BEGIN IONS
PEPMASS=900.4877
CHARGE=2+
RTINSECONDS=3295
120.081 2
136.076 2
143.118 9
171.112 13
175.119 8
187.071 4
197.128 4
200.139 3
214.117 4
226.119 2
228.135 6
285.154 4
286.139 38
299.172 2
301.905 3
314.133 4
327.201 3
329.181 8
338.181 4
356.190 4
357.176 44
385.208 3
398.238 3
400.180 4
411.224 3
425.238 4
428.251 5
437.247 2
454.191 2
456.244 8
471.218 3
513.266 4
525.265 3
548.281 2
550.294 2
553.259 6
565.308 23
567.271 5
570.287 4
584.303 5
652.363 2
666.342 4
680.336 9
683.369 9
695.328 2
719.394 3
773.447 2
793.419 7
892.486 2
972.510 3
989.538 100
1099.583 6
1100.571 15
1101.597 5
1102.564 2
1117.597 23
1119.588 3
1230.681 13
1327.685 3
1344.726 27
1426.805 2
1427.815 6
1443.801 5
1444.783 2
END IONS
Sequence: AVDAVNLQPVIDQVYR
Confidence in the match: very high
Lower-ranked matches: nothing close
Modified residues: none
Molecular formula: C80H130N22O25
Calculated monoisotopic mass: 1798.9577 Da
Matched intensity: 88%
Cleavages seen: 14 of 15
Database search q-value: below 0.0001
Measured neutral mass: 1798.961 Da
Stretches of unproven order: A1-V2
Fragment assignments:
ion	m/z
imm Y	136.08
a2	143.12
b2	171.11
y1	175.12
internal DA	187.07
internal PV	197.13
internal NL-CO	200.14
internal VN	214.12
internal QP	226.12
internal NL	228.14
internal AVN	285.15
b3	286.14
internal VNL	327.20
a4	329.18
y2	338.18
internal NLQ	356.19
b4	357.18
internal VDAV	385.21
internal AVNL	398.24
internal DAVN	400.18
internal PVID	425.24
a5	428.25
y3	437.25
b5	456.24
y4-NH3	548.28
y9-H2O 2+	550.29
b6-NH3	553.26
y4	565.31
b6	570.29
internal PVIDQV	652.36
b7-NH3	666.34
y5	680.34
b7	683.37
y6	793.42
y7	892.49
y8-NH3	972.51
y8	989.54
y9-H2O	1099.58
y9-NH3	1100.57
y9	1117.60
y10	1230.68
y11-NH3	1327.69
y11	1344.73
y12	1443.80
b14-H2O	1444.78

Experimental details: Proteolysis was carried out with trypsin. Data were collected with HCD fragmentation on Q Exactive.